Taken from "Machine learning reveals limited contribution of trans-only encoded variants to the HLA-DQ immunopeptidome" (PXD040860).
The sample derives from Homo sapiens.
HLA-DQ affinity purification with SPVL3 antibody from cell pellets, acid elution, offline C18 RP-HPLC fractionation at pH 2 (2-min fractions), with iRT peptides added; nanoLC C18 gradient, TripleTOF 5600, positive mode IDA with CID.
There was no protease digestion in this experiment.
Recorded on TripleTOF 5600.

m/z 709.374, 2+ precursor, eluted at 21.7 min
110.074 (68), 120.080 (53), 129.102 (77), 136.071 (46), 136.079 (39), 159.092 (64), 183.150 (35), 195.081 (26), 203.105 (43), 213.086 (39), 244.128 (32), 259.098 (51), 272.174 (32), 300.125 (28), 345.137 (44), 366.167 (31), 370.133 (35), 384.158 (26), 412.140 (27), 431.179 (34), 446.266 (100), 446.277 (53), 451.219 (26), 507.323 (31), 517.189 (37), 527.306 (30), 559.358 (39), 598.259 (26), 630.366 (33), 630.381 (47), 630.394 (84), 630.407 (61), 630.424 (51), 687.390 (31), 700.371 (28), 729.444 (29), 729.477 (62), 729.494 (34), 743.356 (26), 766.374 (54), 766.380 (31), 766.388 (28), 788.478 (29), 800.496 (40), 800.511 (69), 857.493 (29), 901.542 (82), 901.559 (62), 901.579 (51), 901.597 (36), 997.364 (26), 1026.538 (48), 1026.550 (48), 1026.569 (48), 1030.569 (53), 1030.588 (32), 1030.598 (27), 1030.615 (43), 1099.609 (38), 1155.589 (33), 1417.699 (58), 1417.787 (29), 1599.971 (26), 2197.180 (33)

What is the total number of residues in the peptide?
Number of residues: 14.

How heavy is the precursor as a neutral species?
By the relation M = (m/z − 1.00728) × 2, M is 1416.733 Da.

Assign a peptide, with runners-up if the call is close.
GDSQETAVAIASRL, 99%

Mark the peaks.
630.394 [y6]; 901.542 [y9]; 729.477 [y7]; 446.277 [y4]; 800.496 [y8]; 559.358 [y5]; 517.189 [b5]; 370.133 [b4-H2O]; 1030.588 [y10]; 700.371 [parent-H2O 2+]